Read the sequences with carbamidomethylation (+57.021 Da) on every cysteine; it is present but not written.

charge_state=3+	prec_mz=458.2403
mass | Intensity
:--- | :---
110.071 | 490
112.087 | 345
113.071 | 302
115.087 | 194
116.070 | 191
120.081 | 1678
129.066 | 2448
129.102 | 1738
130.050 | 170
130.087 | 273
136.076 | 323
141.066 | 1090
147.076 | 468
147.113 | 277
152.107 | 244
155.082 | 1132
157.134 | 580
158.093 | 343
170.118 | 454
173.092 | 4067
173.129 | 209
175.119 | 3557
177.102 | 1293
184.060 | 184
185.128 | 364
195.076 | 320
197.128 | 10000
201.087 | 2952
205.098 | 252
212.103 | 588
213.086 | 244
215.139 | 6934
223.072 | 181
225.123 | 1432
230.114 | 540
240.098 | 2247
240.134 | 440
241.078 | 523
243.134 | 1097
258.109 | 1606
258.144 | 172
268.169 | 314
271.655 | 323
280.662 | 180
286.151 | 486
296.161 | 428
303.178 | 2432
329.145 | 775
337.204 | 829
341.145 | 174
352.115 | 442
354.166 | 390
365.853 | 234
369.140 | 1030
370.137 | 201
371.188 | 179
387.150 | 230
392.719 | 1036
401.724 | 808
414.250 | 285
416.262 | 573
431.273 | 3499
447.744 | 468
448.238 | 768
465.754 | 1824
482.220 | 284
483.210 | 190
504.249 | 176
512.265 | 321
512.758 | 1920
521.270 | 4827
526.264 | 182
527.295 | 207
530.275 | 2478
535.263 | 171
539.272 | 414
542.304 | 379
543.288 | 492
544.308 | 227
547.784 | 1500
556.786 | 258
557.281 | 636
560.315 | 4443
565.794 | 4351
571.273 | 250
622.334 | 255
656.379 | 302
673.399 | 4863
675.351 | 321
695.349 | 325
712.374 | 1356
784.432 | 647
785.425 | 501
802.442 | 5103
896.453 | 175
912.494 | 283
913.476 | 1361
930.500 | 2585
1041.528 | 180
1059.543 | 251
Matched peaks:
112.087 → imm R-NH3
157.134 → internal LA-CO
158.093 → y1-NH3
173.092 → internal AE-CO
175.119 → y1
185.128 → internal LA
201.087 → internal AE
215.139 → a2
225.123 → b2-H2O
230.114 → internal EQ-CO
240.098 → internal EQ-H2O
240.134 → internal EK-H2O
243.134 → b2
258.109 → internal EQ
258.144 → internal EK
271.655 → y4-H2O^2+
280.662 → y4^2+
286.151 → y2-NH3
296.161 → b3-H2O
303.178 → y2
329.145 → internal AEQ
337.204 → y5^2+
369.140 → internal EQE-H2O
387.150 → internal EQE
392.719 → y6-H2O^2+
401.724 → y6^2+
414.250 → y3-NH3
431.273 → y3
465.754 → y7^2+
521.270 → y8-H2O^2+
530.275 → y8^2+
542.304 → y4-H2O
543.288 → y4-NH3
556.786 → y9-H2O^2+
557.281 → y9-NH3^2+
560.315 → y4
565.794 → y9^2+
571.273 → b5
622.334 → y10^2+
656.379 → y5-NH3
673.399 → y5
784.432 → y6-H2O
802.442 → y6
912.494 → y7-H2O
913.476 → y7-NH3
930.500 → y7
1041.528 → y8-H2O
1059.543 → y8
Candidate: ELAEQELEKQR
Match confidence: 0.99
Modifications: none; Molecular formula: C57H97N17O22; Calculated monoisotopic mass: 1371.6994 Da; Precursor error: -0.2 ppm; Matched intensity: 67%; Backbone bonds with an ion: 10 of 10; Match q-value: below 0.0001; Protein: Plectin (PLEC, Q15149); Protein positions: 1825-1835; Neutral mass: 1371.699 Da

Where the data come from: Sample origin: Homo sapiens. Sample details: material: integrin adhesion complexes from keratinocytes; time: 72 h culture; extract: DTBP-crosslinked integrin adhesion complex isolation, in-gel trypsin digestion. Protease: trypsin. What were the spectra measured on? Q Exactive HF.